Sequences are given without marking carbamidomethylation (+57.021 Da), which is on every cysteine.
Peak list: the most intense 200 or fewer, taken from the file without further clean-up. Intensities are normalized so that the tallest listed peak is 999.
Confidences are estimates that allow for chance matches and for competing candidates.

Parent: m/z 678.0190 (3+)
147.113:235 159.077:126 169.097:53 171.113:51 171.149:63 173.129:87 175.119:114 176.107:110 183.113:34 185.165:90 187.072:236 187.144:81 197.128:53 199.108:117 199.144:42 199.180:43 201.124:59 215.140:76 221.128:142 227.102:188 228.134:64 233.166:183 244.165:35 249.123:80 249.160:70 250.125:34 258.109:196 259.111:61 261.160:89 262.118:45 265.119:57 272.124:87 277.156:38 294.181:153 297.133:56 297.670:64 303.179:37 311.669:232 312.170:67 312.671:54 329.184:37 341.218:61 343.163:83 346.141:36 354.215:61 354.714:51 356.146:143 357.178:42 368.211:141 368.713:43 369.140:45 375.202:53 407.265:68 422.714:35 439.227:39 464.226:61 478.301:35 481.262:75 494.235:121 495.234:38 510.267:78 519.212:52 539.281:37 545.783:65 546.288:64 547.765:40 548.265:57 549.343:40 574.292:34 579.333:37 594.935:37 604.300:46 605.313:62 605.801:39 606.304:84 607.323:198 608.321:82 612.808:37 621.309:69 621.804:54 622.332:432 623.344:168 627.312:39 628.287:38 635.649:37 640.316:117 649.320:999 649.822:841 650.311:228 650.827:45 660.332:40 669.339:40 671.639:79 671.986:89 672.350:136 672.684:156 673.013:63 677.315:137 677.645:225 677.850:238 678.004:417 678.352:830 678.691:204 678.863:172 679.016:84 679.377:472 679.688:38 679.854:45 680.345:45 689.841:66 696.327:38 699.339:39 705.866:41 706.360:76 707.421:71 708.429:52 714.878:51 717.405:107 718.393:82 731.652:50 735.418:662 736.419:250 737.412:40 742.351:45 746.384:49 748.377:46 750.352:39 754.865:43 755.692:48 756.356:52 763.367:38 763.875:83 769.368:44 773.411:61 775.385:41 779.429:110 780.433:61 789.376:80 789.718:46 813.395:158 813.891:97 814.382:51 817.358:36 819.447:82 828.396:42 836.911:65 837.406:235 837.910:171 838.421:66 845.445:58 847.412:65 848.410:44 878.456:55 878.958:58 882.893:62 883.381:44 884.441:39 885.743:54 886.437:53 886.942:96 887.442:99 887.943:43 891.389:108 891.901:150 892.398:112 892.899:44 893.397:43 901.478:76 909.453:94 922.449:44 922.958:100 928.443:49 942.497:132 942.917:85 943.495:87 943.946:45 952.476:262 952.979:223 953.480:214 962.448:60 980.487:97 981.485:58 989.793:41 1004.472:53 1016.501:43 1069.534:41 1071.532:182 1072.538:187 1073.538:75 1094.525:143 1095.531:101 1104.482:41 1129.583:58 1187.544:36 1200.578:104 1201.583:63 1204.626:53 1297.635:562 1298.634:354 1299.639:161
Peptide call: KPASTHIPEEYETAALFK (prob. 0.99)
Modifications: none
Chemical formula: C93H142N22O29
Monoisotopic mass: 2031.0313 Da
Mass error: +1.9 ppm
Matched intensity: 45%
Bonds covered: 12 of 17
Organism: Pristionchus pacificus
Stretches of unproven order: P2-H6, E12-T13
Identified fragments: y1 = 147.113, internal AS = 159.077, internal PA = 169.097, internal PE-28 = 199.108, internal PE = 227.102, internal LF-28 = 233.166, internal LF = 261.160, y2-17 = 277.156, y2 = 294.181, b6(2+) = 311.669, b6(2+)+i = 312.170, b6(2+)+2i = 312.671, internal PEE = 356.146, internal PAST = 357.178, b7(2+) = 368.211, b7(2+)+i = 368.713, y3 = 407.265, y4 = 478.301, b9(2+) = 481.262, internal PASTH = 494.235, internal PASTH+i = 495.234, internal PEEY = 519.212, b10(2+) = 545.783, b10(2+)+i = 546.288, y5 = 549.343, internal PASTHI = 607.323, internal PASTHI+i = 608.321, b6 = 622.332, b11(2+) = 627.312, y11-18(2+) = 640.316, y11(2+) = 649.320, y11(2+)+i = 649.822, y12(2+) = 705.866, a7 = 707.421, a7+i = 708.429, b7-18 = 717.405, b7-17 = 718.393, b7 = 735.418, b7+i = 736.419, b13(2+) = 742.351, b14-17(2+) = 769.368, y7 = 779.429, y7+i = 780.433, b15(2+) = 813.395, b15(2+)+i = 813.891, y8 = 942.497, y8+i = 943.495, y17(2+) = 952.476, y17(2+)+i = 952.979, y17(2+)+2i = 953.480, y9 = 1071.532, b10-18 = 1072.538, b10-18+i = 1073.538, y10 = 1200.578, y10+i = 1201.583, y11 = 1297.635, y11+i = 1298.634, y11+2i = 1299.639

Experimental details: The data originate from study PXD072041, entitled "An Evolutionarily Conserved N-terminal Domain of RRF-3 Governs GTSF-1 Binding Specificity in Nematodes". Species listed for the study: Caenorhabditis briggsae and Pristionchus pacificus. Recorded for this sample: material: whole animals (gravid adults); genotype: wild type; treatment: IgG control (rabbit IgG); time: adult; extract: immunoprecipitation. Peptides were produced with trypsin as the protease. Instrument: Q Exactive Plus, HCD.